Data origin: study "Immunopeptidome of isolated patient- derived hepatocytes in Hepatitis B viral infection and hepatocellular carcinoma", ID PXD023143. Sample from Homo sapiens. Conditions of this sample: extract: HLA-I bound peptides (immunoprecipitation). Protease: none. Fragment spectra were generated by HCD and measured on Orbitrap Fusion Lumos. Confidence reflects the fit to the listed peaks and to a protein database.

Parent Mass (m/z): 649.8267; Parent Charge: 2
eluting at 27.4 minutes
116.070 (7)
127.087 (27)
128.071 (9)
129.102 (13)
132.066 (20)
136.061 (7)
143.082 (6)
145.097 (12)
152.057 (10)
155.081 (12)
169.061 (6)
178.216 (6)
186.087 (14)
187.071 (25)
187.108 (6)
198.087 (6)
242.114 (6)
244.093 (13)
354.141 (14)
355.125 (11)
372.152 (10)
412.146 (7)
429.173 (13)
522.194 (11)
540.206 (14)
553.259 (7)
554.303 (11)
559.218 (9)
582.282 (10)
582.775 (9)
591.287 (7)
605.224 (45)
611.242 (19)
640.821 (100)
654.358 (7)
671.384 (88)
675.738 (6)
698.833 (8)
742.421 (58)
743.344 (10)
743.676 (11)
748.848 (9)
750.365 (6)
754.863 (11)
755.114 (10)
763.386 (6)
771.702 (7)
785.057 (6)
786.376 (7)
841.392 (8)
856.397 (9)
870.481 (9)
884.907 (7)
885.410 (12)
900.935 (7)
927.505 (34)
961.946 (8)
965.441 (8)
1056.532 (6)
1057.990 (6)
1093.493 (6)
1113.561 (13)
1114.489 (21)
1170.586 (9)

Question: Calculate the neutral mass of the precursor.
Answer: That works out to 1297.639 Da: (m/z − 1.00728) × 2.

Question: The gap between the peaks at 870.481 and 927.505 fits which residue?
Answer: The distance between the peaks is 57.024, which fits the residue mass of glycine (G), 57.021.

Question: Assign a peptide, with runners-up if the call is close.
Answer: QGGEGQAPTRQAV
Confidence in the match: confident, 99%

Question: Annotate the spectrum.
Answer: {"671.384": "y6", "742.421": "y7", "870.481": "y8", "927.505": "y9", "1113.561": "y11", "1170.586": "y12", "186.087": "b2", "372.152": "b4", "429.173": "b5", "591.287": "b12 2+", "654.358": "y6-NH3", "169.061": "b2-NH3", "354.141": "b4-H2O", "355.125": "b4-NH3", "412.146": "b5-NH3", "540.206": "b6-NH3", "611.242": "b7-NH3", "965.441": "b10-NH3", "1093.493": "b11-NH3", "582.282": "b12-H2O 2+", "582.775": "b12-NH3 2+", "640.821": "precursor-H2O 2+", "187.071": "internal GE", "244.093": "internal GGE", "554.303": "internal PTRQA"}

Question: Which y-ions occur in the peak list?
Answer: y6, y7, y8, y9, y11 and y12.